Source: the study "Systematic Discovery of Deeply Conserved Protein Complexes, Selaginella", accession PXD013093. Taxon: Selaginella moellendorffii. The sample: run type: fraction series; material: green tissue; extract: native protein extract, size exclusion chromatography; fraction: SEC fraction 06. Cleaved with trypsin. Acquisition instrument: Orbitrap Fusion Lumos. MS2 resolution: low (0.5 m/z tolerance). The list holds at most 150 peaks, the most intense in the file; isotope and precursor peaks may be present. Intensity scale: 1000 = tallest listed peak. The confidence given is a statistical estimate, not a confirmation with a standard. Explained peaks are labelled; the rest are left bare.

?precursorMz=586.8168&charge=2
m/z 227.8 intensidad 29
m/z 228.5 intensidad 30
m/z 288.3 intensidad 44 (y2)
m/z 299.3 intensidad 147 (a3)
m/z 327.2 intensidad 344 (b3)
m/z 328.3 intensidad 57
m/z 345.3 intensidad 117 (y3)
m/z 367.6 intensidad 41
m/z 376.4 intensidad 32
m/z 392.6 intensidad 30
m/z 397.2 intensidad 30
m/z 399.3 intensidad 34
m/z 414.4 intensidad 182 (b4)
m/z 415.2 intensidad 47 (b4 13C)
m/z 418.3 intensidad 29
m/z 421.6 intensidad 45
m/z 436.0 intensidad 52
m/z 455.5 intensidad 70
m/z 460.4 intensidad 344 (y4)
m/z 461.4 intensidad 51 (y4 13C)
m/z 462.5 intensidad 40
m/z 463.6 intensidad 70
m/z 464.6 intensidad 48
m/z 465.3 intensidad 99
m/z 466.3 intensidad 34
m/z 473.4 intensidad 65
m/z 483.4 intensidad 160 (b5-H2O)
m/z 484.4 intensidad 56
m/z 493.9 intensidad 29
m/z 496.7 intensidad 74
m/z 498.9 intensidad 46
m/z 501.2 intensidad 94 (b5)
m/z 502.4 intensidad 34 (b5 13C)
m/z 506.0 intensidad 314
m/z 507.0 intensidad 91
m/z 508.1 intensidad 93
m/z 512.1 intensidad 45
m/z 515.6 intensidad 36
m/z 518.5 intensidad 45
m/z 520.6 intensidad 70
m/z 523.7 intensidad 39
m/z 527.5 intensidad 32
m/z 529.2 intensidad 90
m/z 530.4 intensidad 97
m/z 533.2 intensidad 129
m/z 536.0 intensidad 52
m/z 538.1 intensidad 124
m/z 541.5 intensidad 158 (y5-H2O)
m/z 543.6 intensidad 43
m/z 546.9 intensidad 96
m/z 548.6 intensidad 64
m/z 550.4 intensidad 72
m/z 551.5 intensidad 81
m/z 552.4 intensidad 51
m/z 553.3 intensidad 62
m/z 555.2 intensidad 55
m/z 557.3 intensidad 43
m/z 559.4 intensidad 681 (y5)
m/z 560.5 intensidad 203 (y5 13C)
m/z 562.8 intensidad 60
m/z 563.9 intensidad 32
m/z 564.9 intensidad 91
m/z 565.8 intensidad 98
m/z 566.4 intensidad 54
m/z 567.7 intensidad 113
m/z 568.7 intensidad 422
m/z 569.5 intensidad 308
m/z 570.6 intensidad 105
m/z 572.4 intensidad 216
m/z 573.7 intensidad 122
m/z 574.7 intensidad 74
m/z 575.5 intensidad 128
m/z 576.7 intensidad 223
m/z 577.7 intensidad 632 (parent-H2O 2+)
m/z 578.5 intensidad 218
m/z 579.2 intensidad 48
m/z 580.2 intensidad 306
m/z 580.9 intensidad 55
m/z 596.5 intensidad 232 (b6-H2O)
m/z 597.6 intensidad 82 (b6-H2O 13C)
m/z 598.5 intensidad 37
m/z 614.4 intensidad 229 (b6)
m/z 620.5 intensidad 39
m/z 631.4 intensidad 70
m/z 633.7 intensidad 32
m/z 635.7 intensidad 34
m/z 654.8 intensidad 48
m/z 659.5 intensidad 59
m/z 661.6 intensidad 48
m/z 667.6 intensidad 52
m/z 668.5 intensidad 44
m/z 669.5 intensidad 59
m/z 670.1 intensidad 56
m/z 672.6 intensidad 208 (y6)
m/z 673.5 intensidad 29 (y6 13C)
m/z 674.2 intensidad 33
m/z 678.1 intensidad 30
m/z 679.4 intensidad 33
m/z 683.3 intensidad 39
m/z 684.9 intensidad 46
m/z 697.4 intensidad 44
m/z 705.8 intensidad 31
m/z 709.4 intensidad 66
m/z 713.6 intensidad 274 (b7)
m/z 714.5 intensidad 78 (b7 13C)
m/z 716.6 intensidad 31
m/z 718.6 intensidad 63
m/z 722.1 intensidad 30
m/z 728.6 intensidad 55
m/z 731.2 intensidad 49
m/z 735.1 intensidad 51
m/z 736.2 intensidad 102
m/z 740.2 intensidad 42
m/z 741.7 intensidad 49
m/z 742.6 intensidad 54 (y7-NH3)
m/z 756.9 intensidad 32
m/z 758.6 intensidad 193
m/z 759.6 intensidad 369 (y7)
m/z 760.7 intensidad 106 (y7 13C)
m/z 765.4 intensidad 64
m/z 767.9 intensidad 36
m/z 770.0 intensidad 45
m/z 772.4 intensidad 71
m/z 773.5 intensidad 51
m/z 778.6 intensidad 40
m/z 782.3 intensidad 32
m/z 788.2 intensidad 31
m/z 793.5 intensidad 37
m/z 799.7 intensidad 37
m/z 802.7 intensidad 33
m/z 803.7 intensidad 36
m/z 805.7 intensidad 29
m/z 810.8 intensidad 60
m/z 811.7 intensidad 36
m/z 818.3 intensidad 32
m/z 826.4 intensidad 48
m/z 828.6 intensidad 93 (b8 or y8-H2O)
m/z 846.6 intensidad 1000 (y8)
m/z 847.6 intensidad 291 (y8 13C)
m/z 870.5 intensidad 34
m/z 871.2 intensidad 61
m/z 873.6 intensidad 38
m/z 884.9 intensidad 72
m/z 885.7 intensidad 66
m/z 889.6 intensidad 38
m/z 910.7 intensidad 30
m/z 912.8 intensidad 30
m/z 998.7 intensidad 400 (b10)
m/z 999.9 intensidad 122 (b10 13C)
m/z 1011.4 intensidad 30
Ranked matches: {"(ac)-ANVSSIVDGLR": "secure, 99%"}
Modified residues: acetylation on the N-terminus
Calculated monoisotopic mass: 1171.6197 Da
Precursor error: -0.6 ppm
Order not fixed by the main ion series: A1-V3